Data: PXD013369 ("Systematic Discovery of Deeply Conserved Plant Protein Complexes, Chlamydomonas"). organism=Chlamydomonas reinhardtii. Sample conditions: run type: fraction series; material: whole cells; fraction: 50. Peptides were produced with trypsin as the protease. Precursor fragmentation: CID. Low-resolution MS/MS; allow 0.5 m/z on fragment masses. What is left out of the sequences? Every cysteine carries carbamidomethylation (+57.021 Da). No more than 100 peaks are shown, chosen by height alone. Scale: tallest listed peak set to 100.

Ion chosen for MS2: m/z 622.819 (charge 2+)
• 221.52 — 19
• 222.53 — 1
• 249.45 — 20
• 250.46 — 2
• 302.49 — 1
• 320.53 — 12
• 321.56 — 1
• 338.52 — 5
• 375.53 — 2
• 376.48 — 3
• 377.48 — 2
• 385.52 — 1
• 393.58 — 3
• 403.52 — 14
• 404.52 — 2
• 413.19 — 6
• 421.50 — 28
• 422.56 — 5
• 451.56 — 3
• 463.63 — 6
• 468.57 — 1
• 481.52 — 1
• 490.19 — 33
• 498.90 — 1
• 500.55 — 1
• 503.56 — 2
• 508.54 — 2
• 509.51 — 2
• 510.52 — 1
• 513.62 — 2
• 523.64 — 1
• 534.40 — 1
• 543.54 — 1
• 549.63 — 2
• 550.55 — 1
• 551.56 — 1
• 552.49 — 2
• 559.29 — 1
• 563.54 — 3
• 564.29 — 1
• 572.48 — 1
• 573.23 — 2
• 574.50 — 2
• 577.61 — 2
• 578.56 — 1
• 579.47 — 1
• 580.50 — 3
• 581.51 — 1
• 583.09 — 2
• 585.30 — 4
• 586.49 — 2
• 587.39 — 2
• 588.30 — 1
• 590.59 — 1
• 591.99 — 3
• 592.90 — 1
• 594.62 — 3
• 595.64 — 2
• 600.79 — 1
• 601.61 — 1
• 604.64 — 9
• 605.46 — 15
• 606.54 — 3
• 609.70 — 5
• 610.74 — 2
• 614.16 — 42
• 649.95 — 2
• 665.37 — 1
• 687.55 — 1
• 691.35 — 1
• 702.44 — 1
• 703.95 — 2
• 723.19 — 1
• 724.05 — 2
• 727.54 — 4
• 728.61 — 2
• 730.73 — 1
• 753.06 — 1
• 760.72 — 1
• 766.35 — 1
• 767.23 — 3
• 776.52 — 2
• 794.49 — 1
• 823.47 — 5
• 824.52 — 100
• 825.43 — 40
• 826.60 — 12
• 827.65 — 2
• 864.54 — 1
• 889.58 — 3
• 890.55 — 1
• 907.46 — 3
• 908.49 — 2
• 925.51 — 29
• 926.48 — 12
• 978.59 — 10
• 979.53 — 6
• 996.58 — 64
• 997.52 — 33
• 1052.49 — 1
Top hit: TFATPFEIYR (confidence 99%)
Chemical formula: C60H85N13O16
Share of listed intensity explained: 75%
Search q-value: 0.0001
Protein's organism: Chlamydomonas reinhardtii
Measured neutral mass: 1243.623 Da
Labelled peaks:
338.52 → y2
451.56 → y3
580.50 → y4
727.54 → y5
824.52 → y6
925.51 → y7
463.63 → y7²⁺
996.58 → y8
249.45 → b2
320.53 → b3
421.50 → b4
978.59 → y8-H2O
490.19 → y8-H2O²⁺
403.52 → b4-H2O
889.58 → b8-H2O
221.52 → a2
614.16 → precursor-H2O²⁺
404.52 → b4-H2O M+1
422.56 → b4 M+1
581.51 → y4 M+1
728.61 → y5 M+1
825.43 → y6 M+1
890.55 → b8-H2O M+1
926.48 → y7 M+1
979.53 → y8-H2O M+1
997.52 → y8 M+1